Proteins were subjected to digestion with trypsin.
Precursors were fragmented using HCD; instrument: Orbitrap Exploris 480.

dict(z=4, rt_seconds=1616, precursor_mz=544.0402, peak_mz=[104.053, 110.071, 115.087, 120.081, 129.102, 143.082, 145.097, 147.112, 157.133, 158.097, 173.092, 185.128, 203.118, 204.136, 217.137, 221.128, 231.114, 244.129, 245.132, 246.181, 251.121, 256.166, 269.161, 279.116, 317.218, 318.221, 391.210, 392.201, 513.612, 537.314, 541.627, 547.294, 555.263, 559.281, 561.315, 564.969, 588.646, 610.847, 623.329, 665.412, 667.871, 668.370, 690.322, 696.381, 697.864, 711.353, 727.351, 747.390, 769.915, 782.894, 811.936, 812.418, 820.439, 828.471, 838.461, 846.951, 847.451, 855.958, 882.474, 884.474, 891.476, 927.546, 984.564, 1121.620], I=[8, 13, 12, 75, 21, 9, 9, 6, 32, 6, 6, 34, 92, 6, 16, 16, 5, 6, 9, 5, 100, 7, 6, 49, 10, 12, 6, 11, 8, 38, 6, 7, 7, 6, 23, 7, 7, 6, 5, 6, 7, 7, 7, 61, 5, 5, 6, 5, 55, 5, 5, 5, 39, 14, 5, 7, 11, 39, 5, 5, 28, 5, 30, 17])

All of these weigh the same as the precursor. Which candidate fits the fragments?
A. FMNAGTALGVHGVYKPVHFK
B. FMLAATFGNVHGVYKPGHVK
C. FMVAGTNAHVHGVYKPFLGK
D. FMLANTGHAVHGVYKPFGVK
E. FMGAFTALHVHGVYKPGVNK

Select B (FMLAATFGNVHGVYKPGHVK). The b and y ions that match come to 2 for A, 21 for B, 4 for C, 6 for D and 4 for E.

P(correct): 99%
Annotated peaks:
147.112,y(1) +K
246.181,y(2) +V
537.314,y(5) +PGH
269.161,y(5)++
665.412,y(6) +K
828.471,y(7) +Y
927.546,y(8) +V
984.564,y(9) +G
1121.620,y(10) +H
561.315,y(10)++
610.847,y(11)++ +V
667.871,y(12)++ +N
696.381,y(13)++ +G
769.915,y(14)++ +F
513.612,y(14)+++
820.439,y(15)++ +T
547.294,y(15)+++
855.958,y(16)++ +A
891.476,y(17)++ +A
279.116,b(2) +FM
392.201,b(3) +L
129.102,y(1)-H2O
846.951,y(16)-H2O++
847.451,y(16)-NH3++
882.474,y(17)-H2O++
251.121,a(2)
115.087,internal-AA-CO
143.082,internal-AA
145.097,internal-AT-CO
157.133,internal-LA-CO
173.092,internal-AT
185.128,internal-LA
217.137,internal-ML-CO
244.129,internal-AAT
245.132,internal-ML
256.166,internal-LAA
391.210,internal-PGHV
104.053,Imm-M
110.071,Imm-H
120.081,Imm-F
668.370,y(12)++ iso1